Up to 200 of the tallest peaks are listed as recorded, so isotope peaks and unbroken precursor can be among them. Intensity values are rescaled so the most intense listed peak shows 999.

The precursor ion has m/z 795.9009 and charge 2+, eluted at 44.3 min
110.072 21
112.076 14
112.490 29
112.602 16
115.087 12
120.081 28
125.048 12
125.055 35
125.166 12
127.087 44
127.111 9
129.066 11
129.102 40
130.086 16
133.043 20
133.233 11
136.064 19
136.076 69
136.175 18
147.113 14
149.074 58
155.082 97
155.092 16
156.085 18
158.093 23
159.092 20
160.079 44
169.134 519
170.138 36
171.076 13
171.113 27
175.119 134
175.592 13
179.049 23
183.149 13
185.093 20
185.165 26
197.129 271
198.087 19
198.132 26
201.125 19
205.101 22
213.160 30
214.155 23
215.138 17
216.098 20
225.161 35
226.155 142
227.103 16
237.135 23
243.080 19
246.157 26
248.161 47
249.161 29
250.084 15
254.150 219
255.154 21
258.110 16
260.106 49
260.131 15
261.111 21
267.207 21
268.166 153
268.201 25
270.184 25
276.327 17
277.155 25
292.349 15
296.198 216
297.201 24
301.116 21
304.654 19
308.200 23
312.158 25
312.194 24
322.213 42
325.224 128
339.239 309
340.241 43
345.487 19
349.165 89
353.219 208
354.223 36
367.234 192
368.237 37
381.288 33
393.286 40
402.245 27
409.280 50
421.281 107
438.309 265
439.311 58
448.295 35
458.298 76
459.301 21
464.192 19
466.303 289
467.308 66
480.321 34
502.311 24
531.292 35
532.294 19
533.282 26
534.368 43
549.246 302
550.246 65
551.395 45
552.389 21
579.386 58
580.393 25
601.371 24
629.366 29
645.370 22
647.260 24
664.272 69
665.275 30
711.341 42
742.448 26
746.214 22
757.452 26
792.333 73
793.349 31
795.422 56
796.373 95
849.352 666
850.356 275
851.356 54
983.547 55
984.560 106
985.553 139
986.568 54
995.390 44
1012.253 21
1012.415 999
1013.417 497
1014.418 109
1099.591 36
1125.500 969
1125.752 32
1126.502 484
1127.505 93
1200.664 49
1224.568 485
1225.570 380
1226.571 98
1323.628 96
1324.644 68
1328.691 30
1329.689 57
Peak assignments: 175.119 = y1, 246.157 = y2, 349.165 = y3, 549.246 = y5, 664.272 = y6, 792.333 = y7, 849.352 = y8, 1012.415 = y9, 1125.500 = y10, 1224.568 = y11, 1323.628 = y12, 171.113 = b2, 268.166 = b3, 367.234 = b4, 466.303 = b5, 579.386 = b6, 742.448 = b7, 158.093 = y1-NH3, 995.390 = y9-NH3, 448.295 = b5-H2O, 339.239 = a4, 438.309 = a5, 551.395 = a6, 127.087 = internal GP-CO, 155.082 = internal GP, 169.134 = internal PV-CO, 185.165 = internal VI-CO, 197.129 = internal PV, 213.160 = internal VI, 249.161 = internal IY-CO, 254.150 = internal GPV, 277.155 = internal IY, 296.198 = internal PVV, 301.116 = internal GQD, 353.219 = internal GPVV, 409.280 = internal PVVI, 629.366 = internal PVVIYG, 136.076 = Imm-Y, 156.085 = internal GP 13C, 170.138 = internal PV-CO 13C, 198.132 = internal PV 13C, 255.154 = internal GPV 13C, 297.201 = internal PVV 13C, 340.241 = a4 13C, 354.223 = internal GPVV 13C, 368.237 = b4 13C, 439.311 = a5 13C, 467.308 = b5 13C, 550.246 = y5 13C, 580.393 = b6 13C, 665.275 = y6 13C, 850.356 = y8 13C, 851.356 = y8 13C2, 1013.417 = y9 13C, 1014.418 = y9 13C2, 1126.502 = y10 13C, 1127.505 = y10 13C2, 1225.570 = y11 13C, 1226.571 = y11 13C2
What it could be:
  LGPVVIYGQDAECAR (confidence 99%)
PTMs: none | Share of listed intensity explained: 77% | Bonds covered: 12 of 14 | Observed mass: 1589.787 Da | Residues the ladder does not order: L1-G2, A11-E12

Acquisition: The digesting enzyme was trypsin. Fragmented by HCD.